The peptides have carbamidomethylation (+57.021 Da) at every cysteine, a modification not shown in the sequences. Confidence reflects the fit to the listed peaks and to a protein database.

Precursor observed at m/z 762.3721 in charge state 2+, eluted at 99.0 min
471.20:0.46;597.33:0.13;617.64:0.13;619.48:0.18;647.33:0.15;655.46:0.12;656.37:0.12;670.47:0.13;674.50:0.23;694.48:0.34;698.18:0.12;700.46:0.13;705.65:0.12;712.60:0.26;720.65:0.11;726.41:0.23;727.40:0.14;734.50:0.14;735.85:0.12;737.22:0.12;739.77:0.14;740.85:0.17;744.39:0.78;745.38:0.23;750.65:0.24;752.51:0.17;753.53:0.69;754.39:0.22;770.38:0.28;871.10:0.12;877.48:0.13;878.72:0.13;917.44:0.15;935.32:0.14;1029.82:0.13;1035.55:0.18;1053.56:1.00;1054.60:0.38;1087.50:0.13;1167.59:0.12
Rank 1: DQLNPGEYGLFLGT
Assignment confidence: 90%
Modified residues: none
Chemical formula: C69H102N16O23
Calculated mass: 1522.7304 Da
Precursor mass error: -0.5 ppm
Share of listed intensity explained: 39%
Bonds covered: 5 of 13
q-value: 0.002
Protein's organism: Escherichia coli
Cleavage: one end was not made by the enzyme
Fragment matches: 1053.56 is y10, 753.53 is precursor-H2O++, 471.20 is b4, 1054.60 is y10 13C, 770.38 is y7, 1035.55 is y10-H2O, 917.44 is b8, 1087.50 is b10, 597.33 is a6, 1167.59 is y11

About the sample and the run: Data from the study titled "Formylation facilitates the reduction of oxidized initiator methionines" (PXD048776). Sample organism: Escherichia coli. Recorded for this sample: method: C18 nanoLC, Orbitrap Fusion Lumos, positive mode, DDA CID. The peptides result from digestion with trypsin. These are CID spectra. Fragment tolerance: 0.5 m/z.